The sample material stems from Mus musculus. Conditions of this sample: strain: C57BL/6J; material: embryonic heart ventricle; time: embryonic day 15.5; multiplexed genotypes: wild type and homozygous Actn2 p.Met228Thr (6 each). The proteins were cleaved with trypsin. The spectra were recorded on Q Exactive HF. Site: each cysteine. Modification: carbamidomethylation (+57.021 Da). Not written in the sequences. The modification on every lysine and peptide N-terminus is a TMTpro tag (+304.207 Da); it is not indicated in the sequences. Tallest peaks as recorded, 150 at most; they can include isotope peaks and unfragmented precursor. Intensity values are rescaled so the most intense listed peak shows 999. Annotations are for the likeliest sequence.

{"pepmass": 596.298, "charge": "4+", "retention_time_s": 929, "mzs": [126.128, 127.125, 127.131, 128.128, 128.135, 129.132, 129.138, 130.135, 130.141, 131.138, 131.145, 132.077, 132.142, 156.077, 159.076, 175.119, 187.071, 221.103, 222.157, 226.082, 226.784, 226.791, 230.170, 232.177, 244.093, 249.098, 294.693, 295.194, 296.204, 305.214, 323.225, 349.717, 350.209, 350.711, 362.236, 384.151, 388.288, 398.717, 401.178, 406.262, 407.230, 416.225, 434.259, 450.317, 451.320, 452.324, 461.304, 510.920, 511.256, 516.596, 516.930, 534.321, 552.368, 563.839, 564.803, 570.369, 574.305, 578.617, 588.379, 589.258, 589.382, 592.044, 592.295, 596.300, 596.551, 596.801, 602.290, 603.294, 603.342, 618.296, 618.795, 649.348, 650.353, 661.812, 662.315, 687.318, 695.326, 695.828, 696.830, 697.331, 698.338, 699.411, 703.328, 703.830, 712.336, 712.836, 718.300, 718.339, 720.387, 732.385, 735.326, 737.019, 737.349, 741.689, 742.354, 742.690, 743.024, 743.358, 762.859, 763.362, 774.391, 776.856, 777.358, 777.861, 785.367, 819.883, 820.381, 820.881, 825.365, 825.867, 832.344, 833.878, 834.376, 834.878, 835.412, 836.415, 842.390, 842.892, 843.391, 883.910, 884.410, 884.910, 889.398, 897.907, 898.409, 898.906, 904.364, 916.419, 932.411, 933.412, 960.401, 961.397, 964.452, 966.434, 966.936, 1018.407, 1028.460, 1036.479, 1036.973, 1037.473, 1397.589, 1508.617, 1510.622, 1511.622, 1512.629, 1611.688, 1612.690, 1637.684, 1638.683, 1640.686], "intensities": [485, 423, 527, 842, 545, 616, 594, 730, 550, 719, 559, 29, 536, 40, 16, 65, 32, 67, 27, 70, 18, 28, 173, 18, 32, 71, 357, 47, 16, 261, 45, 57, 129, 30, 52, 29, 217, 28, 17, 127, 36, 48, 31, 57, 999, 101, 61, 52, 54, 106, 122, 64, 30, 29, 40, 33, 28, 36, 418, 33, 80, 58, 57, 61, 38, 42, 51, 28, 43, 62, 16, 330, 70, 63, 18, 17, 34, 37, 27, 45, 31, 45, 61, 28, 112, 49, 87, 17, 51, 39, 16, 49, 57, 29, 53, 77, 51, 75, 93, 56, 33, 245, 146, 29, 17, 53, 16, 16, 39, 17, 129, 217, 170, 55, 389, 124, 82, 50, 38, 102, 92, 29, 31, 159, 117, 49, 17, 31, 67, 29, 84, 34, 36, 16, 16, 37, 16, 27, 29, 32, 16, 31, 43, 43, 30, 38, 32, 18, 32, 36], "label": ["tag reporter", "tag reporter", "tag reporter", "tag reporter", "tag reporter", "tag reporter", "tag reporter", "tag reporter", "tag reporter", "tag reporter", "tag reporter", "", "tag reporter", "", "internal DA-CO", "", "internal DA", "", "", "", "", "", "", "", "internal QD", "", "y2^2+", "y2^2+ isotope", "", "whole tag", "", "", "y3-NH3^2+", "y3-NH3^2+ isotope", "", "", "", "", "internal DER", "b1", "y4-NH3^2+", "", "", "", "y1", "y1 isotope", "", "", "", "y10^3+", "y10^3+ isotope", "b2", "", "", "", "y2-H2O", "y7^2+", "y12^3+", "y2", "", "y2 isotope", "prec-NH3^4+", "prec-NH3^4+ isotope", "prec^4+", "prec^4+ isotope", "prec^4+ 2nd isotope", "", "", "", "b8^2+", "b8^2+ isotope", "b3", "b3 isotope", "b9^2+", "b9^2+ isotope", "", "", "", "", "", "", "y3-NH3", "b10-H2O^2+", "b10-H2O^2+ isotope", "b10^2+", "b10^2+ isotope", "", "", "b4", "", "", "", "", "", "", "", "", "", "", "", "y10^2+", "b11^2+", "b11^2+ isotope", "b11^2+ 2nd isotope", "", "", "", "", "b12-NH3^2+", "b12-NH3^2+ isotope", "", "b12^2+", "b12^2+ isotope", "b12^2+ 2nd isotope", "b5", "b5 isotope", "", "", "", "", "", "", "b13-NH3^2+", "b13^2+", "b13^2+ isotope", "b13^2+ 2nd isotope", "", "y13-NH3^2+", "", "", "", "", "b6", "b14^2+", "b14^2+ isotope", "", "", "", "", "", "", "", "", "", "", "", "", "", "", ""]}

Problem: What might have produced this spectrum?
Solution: TQDADERDSTENQHK
Estimated confidence: 0.99
Alternative assignments: n/a

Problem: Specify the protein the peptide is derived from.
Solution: Ubiquitin carboxyl-terminal hydrolase 8 (Usp8, Q80U87), residues 500 to 514.

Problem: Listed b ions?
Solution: b1, b2, b3, b4, b5, b6, b8, b9, b10, b11, b12, b13 and b14.

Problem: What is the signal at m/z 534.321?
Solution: Ion b2 is the peak at m/z 534.321: the first 2 residues (TQ), charge 1+.